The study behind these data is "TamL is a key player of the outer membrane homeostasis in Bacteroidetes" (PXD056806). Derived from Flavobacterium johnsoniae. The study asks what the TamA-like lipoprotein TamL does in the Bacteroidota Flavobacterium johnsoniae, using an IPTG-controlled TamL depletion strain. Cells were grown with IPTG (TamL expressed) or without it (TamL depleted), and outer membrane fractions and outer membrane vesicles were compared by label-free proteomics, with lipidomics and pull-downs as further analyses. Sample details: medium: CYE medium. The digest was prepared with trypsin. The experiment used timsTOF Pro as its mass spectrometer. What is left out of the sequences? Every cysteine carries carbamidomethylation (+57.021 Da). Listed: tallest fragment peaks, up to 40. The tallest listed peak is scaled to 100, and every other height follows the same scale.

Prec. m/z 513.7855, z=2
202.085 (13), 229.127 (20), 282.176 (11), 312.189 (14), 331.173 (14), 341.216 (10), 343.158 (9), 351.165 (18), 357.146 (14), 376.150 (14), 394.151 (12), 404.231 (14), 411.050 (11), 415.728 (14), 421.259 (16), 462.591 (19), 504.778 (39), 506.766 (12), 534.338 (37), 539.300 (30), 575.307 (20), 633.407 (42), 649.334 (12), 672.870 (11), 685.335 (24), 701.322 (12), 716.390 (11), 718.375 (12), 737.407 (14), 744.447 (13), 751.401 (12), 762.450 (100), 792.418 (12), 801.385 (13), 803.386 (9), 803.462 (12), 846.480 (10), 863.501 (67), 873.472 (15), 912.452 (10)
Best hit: YTEVLFVR [0.70]; or YTEVIFVR [0.25]
Precursor neutral mass: 1025.556 Da
Marked peaks for the first candidate: b(3)-H2O (376.15), y(3)-NH3 (404.23), y(3) (421.26), p-H2O++ (504.78), y(4) (534.34), y(5) (633.41), y(6)-H2O (744.45), y(6) (762.45), y(7)-NH3 (846.48), y(7) (863.50)